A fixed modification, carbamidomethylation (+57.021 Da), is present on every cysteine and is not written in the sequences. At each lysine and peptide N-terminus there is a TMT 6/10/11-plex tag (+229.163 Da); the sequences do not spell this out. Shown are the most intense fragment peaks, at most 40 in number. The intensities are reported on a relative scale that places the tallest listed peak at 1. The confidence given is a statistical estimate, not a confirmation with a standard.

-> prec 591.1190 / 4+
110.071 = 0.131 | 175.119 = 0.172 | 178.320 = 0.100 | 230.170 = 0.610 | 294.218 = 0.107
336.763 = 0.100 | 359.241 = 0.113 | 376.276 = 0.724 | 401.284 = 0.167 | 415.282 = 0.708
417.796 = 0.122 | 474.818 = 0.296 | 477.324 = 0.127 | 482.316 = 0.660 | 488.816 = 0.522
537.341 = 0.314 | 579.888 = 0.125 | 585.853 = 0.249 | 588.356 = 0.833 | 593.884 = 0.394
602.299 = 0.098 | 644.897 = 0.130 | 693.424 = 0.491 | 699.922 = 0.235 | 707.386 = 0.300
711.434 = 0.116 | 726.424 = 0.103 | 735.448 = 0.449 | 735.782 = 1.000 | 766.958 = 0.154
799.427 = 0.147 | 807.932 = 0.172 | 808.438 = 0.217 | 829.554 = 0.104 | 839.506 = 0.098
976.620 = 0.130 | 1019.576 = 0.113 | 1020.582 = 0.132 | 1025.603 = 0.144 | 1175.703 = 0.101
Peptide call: KIEFPLPDEKTK [0.99]
Modifications: only the fixed ones
Elemental formula: C99[13C]16H189N19[15N]4O28
Calculated mass: 2360.4491 Da
Precursor mass error: -0.9 ppm
Cleavages seen: 9 of 11
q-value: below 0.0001
Taxon: Homo sapiens
Measured neutral mass: 2360.447 Da
Peak annotations: intact tag at 230.170 | b1++ at 294.218 | y1+ at 376.276 | b3++ at 415.282 | y3++ at 417.796 | y2+ at 477.324 | y4++ at 482.316 | b4++ at 488.816 | b5++ at 537.341 | y6++ at 588.356 | b6++ at 593.884 | y7++ at 644.897 | y8++ at 693.424 | b8++ at 699.922 | y9++ at 766.958 | b3+ at 829.554 | b4+ at 976.620 | y6+ at 1175.703

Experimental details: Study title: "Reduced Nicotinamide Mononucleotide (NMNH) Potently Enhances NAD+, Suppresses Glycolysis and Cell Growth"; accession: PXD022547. In terms of species, the sample is from Homo sapiens. The sample: material: cultured cells. The protease used was trypsin. Instrument: Orbitrap Fusion Lumos (fragmentation by HCD).